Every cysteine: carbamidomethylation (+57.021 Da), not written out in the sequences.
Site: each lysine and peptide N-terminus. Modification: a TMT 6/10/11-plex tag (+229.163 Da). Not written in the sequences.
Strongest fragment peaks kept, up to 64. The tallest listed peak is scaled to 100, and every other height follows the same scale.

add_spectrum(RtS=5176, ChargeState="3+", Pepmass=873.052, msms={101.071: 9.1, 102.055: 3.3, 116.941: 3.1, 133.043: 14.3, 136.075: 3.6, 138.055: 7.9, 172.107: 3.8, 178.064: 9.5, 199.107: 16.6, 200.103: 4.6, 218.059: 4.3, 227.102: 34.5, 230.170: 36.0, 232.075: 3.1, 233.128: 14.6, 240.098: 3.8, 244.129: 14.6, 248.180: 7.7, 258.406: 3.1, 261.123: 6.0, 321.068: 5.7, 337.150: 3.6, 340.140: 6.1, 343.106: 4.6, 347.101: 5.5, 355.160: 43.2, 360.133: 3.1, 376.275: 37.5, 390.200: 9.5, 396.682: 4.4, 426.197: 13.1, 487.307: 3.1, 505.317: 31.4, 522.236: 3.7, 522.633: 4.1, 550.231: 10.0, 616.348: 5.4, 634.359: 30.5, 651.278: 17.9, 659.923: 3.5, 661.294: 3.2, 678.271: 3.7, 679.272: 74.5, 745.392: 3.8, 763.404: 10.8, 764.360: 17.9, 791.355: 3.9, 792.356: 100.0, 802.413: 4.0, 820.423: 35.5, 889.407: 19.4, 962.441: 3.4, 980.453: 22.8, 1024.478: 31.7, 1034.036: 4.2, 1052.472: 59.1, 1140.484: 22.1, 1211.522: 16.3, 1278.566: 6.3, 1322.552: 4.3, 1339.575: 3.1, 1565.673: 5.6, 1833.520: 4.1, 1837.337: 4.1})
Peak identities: y1 at 376.275 | y2 at 505.317 | y3 at 634.359 | y4 at 763.404 | y5 at 820.423 | y6 at 980.453 | y7 at 1140.484 | y8 at 1211.522 | y9 at 1339.575 | y11 at 1565.673 | b1 at 390.200 | b2 at 550.231 | b3 at 679.272 | b4 at 792.356 | b5 at 889.407 | b6 at 1052.472 | b8 at 1278.566 | y2-H2O at 487.307 | y3-H2O at 616.348 | y4-H2O at 745.392 | y5-H2O at 802.413 | y6-H2O at 962.441 | y9-NH3 at 1322.552 | y9-H2O++ at 661.294 | a2 at 522.236 | a3 at 651.278 | a4 at 764.360 | a6 at 1024.478 | QA-CO internal at 172.107 | PE-CO internal at 199.107 | QA internal at 200.103 | CG internal at 218.059 | PE internal at 227.102 | AC internal at 232.075 | PY-CO internal at 233.128 | PY internal at 261.123 | CC internal at 321.068 | PEQ-H2O internal at 337.150 | CGE internal at 347.101 | PEQ internal at 355.160 | QAC internal at 360.133 | PEQA internal at 426.197 | Imm-Q at 101.071 | Imm-E at 102.055 | Imm-C(cam) at 133.043 | Imm-Y at 136.075 | whole tag at 230.170
Leading candidate: CCELPYPEQACCGEEEK
Estimated confidence: 0.99
PTMs: only the fixed ones
Calculated monoisotopic mass: 2616.1370 Da
Share of listed intensity explained: 90%
Bonds covered: 15 of 16
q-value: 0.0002
Observed mass: 2616.134 Da
Order not fixed by the main ion series: P7-E8

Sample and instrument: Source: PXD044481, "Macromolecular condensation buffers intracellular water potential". Sample organism: Mus musculus. Sample conditions: material: primary lung fibroblasts; tmt channels: control, hypoosmotic, hyperosmotic, low temperature, high temperature (duplicates) mixed in one run. The protease here was trypsin. Run on Q Exactive, fragmented with HCD.